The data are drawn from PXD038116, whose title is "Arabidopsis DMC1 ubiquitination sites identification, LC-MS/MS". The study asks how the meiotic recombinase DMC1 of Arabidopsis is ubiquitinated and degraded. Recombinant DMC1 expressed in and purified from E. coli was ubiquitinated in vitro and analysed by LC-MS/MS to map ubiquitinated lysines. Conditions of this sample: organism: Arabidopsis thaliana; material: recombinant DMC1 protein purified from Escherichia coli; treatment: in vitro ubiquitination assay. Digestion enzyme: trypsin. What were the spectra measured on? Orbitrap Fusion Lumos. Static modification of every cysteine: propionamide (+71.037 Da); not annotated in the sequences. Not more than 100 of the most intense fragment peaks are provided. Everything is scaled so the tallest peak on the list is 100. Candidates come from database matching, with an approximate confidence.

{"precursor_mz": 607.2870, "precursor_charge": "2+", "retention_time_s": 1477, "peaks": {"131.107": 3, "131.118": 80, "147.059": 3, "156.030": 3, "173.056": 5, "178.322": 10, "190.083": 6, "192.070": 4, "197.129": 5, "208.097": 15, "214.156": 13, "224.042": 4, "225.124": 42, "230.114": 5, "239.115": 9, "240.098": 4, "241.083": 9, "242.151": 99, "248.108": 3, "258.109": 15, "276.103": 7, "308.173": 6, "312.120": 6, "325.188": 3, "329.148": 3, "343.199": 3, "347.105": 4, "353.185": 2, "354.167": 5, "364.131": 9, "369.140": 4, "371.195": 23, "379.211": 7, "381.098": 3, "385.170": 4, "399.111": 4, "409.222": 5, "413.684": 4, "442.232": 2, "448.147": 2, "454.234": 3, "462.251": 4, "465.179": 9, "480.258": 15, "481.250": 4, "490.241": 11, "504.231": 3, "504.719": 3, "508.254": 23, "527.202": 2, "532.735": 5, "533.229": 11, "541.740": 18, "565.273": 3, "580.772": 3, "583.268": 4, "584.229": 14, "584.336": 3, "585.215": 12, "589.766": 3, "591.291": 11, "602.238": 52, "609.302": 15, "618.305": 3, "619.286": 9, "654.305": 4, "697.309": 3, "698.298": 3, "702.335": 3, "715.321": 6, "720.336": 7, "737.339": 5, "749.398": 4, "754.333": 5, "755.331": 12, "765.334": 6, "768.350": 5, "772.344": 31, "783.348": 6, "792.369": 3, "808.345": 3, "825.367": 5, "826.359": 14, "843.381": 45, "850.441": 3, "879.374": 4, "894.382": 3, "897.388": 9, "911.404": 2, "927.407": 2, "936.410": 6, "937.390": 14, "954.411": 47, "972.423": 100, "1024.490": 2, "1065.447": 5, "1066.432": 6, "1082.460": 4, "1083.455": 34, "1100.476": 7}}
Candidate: LQEAGIHTCNG
Confidence: 0.99
PTMs: only the fixed ones; Molecular formula: C49H80N16O18S; Bonds covered: 9 of 10; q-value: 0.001; Measured neutral mass: 1212.559 Da; Peptide ends: one end was not made by the enzyme; Order not fixed by the main ion series: N10-G11
Peaks accounted for:
| m/z | ion |
|---|---|
| 972.423 | y9 |
| 242.151 | b2 |
| 602.238 | y5 |
| 954.411 | y9-H2O |
| 843.381 | y8 |
| 225.124 | b2-NH3 |
| 1083.455 | y10-NH3 |
| 772.344 | y7 |
| 371.195 | b3 |
| 541.740 | y10-H2O(2+) |
| 258.109 | int QE |
| 584.229 | y5-H2O |
| 826.359 | y8-NH3 |
| 214.156 | a2 |
| 585.215 | y5-NH3 |
| 239.115 | int HT |
| 465.179 | y4 |
| 364.131 | y3 |
| 379.211 | int AGIH |
| 276.103 | int TC |
| 1100.476 | y10 |
| 190.083 | y2 |
| 715.321 | y6 |
| 308.173 | int GIH |
| 409.222 | int GIHT |
| 173.056 | y2-NH3 |
| 354.167 | b3-NH3 |
| 754.333 | y7-H2O |
| 230.114 | int QE-CO |
| 825.367 | y8-H2O |
| 347.105 | y3-NH3 |
| 240.098 | int QE-H2O |
| 749.398 | b7 |
| 413.684 | y8-NH3(2+) |
| 329.148 | int QEA |
| 343.199 | a3 |
| 698.298 | y6-NH3 |
| 248.108 | int TC-CO |
| 697.309 | y6-H2O |
| 850.441 | b8 |
| 504.231 | b9-NH3(2+) |
| 448.147 | y4-NH3 |
| 442.232 | b4 |
| 353.185 | b3-H2O |
| 527.202 | int HTCN |
| 1024.490 | b9 |